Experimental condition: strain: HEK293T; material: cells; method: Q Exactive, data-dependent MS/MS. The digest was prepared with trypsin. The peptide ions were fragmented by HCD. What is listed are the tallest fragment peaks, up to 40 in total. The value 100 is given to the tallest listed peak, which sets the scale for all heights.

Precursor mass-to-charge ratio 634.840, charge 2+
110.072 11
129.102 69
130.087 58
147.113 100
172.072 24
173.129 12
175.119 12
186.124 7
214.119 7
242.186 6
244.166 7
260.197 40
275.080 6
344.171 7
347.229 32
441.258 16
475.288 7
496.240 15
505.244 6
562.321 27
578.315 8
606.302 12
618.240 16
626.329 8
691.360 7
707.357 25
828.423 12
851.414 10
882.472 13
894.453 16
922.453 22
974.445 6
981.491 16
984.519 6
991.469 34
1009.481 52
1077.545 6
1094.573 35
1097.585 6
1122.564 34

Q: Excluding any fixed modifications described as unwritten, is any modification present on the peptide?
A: Yes - carbamylation on the N-terminus.

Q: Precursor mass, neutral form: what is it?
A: 1267.665 Da, which is the difference m/z − 1.00728 multiplied by 2.

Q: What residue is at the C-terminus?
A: Lysine, written K.

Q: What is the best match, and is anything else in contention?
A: (carb)-QIRHESGASIK
Reliability: 99%

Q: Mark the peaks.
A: H immonium (110.072), y1-H2O+ (129.102), y1-NH3+ (130.087), y1+ (147.113), b1+ (172.072), y2-H2O+ (242.186), y2+ (260.197), y3+ (347.229), b3+ (441.258), y5+ (475.288), b9-H2O++ (496.240), b9++ (505.244), y6+ (562.321), b4+ (578.315), p-NH3++ (626.329), y7+ (691.360), b5+ (707.357), y8+ (828.423), b7+ (851.414), a8+ (894.453), b8+ (922.453), a9+ (981.491), y9+ (984.519), b9-H2O+ (991.469), b9+ (1009.481), a10+ (1094.573), b10+ (1122.564)

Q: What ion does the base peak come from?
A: The signal at m/z 147.113 is annotated y1+: the last residue (K), charge 1+.